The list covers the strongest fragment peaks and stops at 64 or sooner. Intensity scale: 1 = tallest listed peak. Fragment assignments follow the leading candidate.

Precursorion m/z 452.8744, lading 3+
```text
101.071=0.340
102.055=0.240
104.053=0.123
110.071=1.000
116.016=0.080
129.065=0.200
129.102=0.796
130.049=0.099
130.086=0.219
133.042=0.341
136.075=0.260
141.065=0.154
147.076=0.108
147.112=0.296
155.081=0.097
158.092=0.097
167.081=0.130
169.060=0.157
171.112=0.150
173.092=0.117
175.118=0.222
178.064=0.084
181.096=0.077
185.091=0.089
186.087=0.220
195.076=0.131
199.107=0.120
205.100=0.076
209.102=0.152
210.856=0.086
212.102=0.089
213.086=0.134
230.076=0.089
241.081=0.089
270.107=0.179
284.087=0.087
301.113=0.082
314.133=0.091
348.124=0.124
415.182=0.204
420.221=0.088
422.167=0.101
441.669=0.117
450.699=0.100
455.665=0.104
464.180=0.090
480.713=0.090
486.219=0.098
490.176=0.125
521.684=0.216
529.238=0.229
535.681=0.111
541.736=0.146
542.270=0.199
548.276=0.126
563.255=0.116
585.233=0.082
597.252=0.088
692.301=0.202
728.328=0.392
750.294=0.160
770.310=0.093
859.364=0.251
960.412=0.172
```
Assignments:
ion	m/z
a2	101.07
imm(H)	110.07
b2	129.07
y1-H2O	129.10
y1-NH3	130.09
imm(C(cam))	133.04
imm(Y)	136.08
y1	147.11
y3	422.17
y4	585.23
y6	770.31
Matches: {"GAAHHLGQYC(cam)DK": 0.85}
PTMs: carbamidomethylation on C10
Formula: C57H85N19O18S
Calculated mass: 1355.6041 Da
Measured neutral mass: 1355.601 Da
Peptide ends: one end was not made by the enzyme

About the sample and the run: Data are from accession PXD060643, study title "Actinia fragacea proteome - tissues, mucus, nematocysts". Source species: Actinia fragacea. Conditions of this sample: extract: SDT buffer protein extract, trypsin digest. Peptides were produced with trypsin as the protease. Acquisition: HCD on Q Exactive HF.